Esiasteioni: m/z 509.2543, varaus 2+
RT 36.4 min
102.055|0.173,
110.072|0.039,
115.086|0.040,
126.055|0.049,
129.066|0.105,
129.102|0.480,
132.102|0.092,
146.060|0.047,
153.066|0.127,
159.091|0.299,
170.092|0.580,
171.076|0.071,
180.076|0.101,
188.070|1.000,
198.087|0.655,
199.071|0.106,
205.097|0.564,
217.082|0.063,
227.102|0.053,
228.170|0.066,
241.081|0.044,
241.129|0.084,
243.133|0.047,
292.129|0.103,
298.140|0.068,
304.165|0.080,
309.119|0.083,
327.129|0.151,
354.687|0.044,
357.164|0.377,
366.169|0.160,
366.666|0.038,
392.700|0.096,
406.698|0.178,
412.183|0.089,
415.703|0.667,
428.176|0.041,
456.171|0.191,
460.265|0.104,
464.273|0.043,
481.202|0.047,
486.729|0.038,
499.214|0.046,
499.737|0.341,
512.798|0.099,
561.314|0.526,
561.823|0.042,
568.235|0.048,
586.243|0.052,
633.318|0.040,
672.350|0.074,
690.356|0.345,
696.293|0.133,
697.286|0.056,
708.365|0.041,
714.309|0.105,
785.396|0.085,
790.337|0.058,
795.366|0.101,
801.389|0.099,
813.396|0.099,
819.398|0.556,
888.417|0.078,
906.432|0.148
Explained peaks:
y1 205.10
Imm-W 159.09
Imm-E 102.06
y2 292.13
b2 228.17
y7 790.34
b7-18(2+) 354.69
b7-18 708.37
What it could be: {"KVPEANSSW": "90%"}
Modified residues: none | Elemental formula: C45H68N12O15 | Calculated monoisotopic mass: 1016.4927 Da | Error: +1.3 ppm | Share of listed intensity explained: 13% | Bond coverage: 3 of 8 | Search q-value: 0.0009 | Source protein: Dihydrolipoyllysine-residue acetyltransferase component of pyruvate dehydrogenase complex, mitochondrial (DLAT, P10515) | Protein positions: 490-498 | Neutral mass: 1016.494 Da | Stretches of unproven order: K1-V2, P3-S7

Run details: The sample was prepared from Homo sapiens. The sample: material: prefrontal cortex, sarkosyl-insoluble filament extract; clinical group: FTLD-TDP type C; extract: sarkosyl-insoluble, chymotrypsin digest; fraction: 1. Enzyme: chymotrypsin. The peptide ions were fragmented by HCD; the mass spectrometer was Q Exactive Plus.